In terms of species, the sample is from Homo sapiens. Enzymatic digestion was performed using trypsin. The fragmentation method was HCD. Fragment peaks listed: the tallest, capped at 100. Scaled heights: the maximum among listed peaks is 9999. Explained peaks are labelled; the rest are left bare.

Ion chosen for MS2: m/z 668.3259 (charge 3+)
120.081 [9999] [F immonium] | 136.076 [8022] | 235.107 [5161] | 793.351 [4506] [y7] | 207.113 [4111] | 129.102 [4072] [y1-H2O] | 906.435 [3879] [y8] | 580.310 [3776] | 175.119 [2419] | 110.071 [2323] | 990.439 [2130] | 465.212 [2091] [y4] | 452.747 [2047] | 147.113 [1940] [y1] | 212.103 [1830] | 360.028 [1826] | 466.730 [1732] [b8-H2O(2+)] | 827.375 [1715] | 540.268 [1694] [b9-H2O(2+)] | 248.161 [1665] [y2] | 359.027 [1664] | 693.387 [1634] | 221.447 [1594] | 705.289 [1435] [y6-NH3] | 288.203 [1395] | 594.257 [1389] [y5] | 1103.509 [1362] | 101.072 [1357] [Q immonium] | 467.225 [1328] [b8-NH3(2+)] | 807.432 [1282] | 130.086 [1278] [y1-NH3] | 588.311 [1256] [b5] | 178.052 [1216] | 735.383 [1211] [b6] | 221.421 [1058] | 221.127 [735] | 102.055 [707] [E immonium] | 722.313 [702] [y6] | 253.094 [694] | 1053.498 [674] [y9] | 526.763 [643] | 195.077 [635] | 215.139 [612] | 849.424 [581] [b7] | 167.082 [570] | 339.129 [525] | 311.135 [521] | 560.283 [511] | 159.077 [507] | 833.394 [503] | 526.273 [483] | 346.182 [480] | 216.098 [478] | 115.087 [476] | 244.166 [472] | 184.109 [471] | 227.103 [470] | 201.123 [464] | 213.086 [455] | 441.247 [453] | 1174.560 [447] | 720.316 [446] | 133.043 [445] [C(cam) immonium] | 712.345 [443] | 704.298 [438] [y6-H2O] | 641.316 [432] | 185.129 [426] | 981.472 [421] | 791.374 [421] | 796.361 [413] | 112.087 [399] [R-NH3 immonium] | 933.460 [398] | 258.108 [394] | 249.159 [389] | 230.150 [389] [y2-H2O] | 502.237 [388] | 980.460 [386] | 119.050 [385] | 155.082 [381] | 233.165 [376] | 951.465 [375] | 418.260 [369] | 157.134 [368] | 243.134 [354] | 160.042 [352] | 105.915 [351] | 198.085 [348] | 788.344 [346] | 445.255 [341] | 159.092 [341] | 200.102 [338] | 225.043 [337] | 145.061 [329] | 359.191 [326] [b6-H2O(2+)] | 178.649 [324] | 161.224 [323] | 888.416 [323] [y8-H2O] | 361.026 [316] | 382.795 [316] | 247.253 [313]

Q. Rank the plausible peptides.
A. RKTSDFNTFLAQEGC(cam)TK
Certainty: almost certain
Likely co-fragmented peptide: YALYDATYETK, 2+, precursor 669.31. Ions: 235.107 (b2), 641.316 (y5), 827.375 (y7), 990.439 (y8), 1174.560 (y10)